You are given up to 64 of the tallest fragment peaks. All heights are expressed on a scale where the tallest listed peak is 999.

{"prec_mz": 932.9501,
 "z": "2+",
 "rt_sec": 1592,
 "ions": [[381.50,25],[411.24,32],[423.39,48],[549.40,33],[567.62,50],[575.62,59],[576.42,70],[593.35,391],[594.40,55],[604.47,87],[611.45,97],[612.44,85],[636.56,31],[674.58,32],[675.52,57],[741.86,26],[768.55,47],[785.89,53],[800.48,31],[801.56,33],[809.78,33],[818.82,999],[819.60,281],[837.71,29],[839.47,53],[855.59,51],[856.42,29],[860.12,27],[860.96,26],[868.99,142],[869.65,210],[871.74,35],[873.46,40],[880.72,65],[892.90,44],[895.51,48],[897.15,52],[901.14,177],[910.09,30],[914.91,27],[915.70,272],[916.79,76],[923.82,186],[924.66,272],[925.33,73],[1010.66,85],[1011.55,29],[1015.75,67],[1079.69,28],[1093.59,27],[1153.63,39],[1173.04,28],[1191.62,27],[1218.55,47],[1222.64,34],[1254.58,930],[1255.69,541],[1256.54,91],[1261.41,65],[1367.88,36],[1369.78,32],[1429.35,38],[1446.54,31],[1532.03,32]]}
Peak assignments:
mz,ion
604.47,y7
675.52,y8 +A
1010.66,y11 +STM[+15.9949]
1254.58,y13 +PF
1367.88,y14 +L
818.82,y17²⁺ +PNG
868.99,y18²⁺ +T
611.45,b7
855.59,b9 +PF
423.39,b5-H2O
593.35,b7-H2O
837.71,b9-H2O
1015.75,a11
856.42,b9+i
1011.55,y11+i
1255.69,y13+i
Putative IDs:
* GATPNGLPFSTM[+15.9949]AGQTGGGK - 0.90
Error: +3.8 ppm; Share of listed intensity explained: 53%; Bonds covered: 7 of 19; Neutral mass: 1863.886 Da; Order not fixed by the main ion series: G1-A2, P4-G6, P8-F9, S10-M12, G14-K20

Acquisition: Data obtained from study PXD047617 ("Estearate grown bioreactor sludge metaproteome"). The sample: organism: bioreactor sludge metagenome; material: anaerobic bioreactor sludge; extract: SDS-PAGE gel fraction, trypsin digest; method: nanoLC-MS/MS, LTQ-Orbitrap. Proteins were proteolysed with trypsin. Fragmentation mode: CID. Fragments were measured at unit resolution, so match them within 0.5 m/z.